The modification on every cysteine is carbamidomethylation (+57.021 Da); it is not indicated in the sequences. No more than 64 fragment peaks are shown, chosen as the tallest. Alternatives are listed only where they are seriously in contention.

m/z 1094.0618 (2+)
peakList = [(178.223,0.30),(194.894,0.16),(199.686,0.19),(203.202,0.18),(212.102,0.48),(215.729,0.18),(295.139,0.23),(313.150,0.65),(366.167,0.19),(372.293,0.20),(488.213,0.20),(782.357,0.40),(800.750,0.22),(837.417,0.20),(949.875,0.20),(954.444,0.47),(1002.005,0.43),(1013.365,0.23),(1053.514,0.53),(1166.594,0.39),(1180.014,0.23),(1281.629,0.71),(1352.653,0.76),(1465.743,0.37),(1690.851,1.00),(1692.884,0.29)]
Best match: IAPNTPQLADIVATGFSVCGR, probability 90%
Mods: only the fixed ones
Intensity explained: 71%
Organism: Homo sapiens
Neutral mass: 2186.109 Da
Order taken from the database: I1-A2, P3-T5, P6-Q7, A13-T14, G15-R21
What each peak is: 212.102 (internal PN) | 295.139 (internal PNT-H2O) | 313.150 (internal PNT) | 782.357 (y7+) | 837.417 (y16-NH3++) | 954.444 (y9+) | 1002.005 (y19++) | 1053.514 (y10+) | 1166.594 (y11+) | 1281.629 (y12+) | 1352.653 (y13+) | 1465.743 (y14+) | 1690.851 (y16+)

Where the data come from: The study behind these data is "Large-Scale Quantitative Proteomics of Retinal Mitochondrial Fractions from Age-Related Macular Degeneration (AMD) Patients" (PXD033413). Organism of origin: Homo sapiens. Experimental condition: material: retinal pigment epithelium, organelle-enriched fraction; clinical group: early AMD (Minnesota Grading System stage 2). Protein cleavage by trypsin. Measured on Orbitrap Fusion Lumos.